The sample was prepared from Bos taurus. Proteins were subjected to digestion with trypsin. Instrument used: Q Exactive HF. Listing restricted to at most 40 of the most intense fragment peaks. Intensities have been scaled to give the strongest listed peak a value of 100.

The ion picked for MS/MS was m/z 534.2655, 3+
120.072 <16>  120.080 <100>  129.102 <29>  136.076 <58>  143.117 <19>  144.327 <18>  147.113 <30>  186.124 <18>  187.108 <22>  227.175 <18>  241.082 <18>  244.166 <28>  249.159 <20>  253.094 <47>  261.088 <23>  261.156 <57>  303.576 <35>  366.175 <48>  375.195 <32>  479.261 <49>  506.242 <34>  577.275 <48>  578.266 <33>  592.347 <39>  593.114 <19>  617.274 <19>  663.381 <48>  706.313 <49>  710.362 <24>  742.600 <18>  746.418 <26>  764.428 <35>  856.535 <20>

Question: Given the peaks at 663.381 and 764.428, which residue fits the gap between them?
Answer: The residue matching the gap of 101.047 is threonine (T), residue mass 101.048.

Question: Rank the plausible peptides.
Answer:
#1 DHLLLATMEAMNGGK (99%)

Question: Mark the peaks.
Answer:
y1+ +K	147.11
y3+ +GG	261.16
y4+ +N	375.20
y5+ +M	506.24
y6+ +A	577.28
y7+ +E	706.31
b2+ +DH	253.09
b3+ +L	366.18
b4+ +L	479.26
b5+ +L	592.35
b6+ +A	663.38
b7+ +T	764.43
y1-H2O+	129.10
y2-H2O+	186.12
y2-NH3+	187.11
b7-H2O+	746.42
int. LL	227.18
int. ME	261.09

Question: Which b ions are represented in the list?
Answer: b2, b3, b4, b5, b6 and b7.

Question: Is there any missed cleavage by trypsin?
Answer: No, none.